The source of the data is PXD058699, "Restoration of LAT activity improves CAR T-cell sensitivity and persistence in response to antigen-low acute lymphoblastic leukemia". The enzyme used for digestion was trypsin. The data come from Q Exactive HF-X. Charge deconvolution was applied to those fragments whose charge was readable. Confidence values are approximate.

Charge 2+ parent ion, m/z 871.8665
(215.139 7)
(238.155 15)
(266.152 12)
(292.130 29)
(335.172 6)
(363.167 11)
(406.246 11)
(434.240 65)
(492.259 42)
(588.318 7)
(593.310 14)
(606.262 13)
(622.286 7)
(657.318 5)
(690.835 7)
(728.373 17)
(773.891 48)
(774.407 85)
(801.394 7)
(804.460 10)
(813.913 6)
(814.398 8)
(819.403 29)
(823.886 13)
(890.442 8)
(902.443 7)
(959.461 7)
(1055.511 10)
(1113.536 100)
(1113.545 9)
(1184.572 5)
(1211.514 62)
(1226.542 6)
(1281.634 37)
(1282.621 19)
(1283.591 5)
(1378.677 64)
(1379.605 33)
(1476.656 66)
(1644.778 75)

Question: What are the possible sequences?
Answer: VS[+79.9663]PPAPGS[+79.9663]APETPEDK[+4.0251] [99%]

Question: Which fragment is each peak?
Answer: 266.152 [b3-H3PO4], 434.240 [b5-H3PO4], 492.259 [y4], 588.318 [b7-H3PO4], 593.310 [y5], 606.262 [y11++], 801.394 [y7-H2O], 819.403 [y7], 890.442 [y8], 959.461 [y9-H3PO4], 1113.536 [y11-H3PO4], 1184.572 [y12-H3PO4], 1211.514 [y11], 1281.634 [y13-H3PO4], 1378.677 [y14-H3PO4], 1379.605 [y13], 1476.656 [y14]

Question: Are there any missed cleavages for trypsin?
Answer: No missed cleavages.

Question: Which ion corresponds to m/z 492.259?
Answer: m/z 492.259 corresponds to y4, i.e. the last 4 residues (PEDK), charge 1+.

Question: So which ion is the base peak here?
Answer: That's y11-H3PO4 at m/z 1113.536, in other words the last 11 residues (PGSAPETPEDK), charge 1+ after loss of phosphoric acid.